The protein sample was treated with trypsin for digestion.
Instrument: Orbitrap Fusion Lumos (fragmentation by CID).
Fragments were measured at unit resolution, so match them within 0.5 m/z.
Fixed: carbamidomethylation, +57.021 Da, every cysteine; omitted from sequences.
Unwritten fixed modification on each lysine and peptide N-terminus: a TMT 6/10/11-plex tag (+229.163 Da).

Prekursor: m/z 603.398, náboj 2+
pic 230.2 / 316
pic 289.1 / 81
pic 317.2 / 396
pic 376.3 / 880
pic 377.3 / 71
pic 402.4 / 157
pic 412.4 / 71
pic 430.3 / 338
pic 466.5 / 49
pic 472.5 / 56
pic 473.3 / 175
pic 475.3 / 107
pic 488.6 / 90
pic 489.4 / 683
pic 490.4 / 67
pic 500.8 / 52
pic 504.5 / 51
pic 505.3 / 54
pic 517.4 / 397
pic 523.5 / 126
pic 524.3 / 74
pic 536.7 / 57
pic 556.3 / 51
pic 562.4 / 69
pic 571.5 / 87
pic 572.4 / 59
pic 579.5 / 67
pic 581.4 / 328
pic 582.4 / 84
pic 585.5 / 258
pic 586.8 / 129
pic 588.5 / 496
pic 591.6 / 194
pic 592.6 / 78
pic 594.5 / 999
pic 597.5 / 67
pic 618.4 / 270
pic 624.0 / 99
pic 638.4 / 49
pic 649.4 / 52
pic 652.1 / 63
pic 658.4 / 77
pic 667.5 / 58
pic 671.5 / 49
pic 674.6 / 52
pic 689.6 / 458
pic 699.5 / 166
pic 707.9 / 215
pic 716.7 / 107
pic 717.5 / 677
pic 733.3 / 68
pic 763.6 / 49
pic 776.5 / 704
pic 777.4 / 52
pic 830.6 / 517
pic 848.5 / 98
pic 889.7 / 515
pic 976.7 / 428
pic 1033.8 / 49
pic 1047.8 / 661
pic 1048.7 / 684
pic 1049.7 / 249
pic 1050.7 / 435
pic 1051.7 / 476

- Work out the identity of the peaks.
  376.3 is y(1) +K, 588.5 is y(3) +VL, 689.6 is y(4) +T, 776.5 is y(5) +S, 889.7 is y(6) +L, 317.2 is b(1) +S, 430.3 is b(2) +L, 517.4 is b(3) +S, 618.4 is b(4) +T, 717.5 is b(5) +V, 830.6 is b(6) +L, 472.5 is y(2)-NH3, 571.5 is y(3)-NH3, 671.5 is y(4)-H2O, 412.4 is b(2)-H2O, 699.5 is b(5)-H2O, 289.1 is a(1), 402.4 is a(2), 489.4 is y(2) or a(3), 594.5 is parent-H2O(2+), 377.3 is y(1) 13C, 777.4 is y(5) 13C

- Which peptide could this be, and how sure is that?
  SLSTVLK (0.99)

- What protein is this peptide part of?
  1-phosphatidylinositol 3-phosphate 5-kinase (PIKFYVE, Q9Y2I7), residues 130 to 136.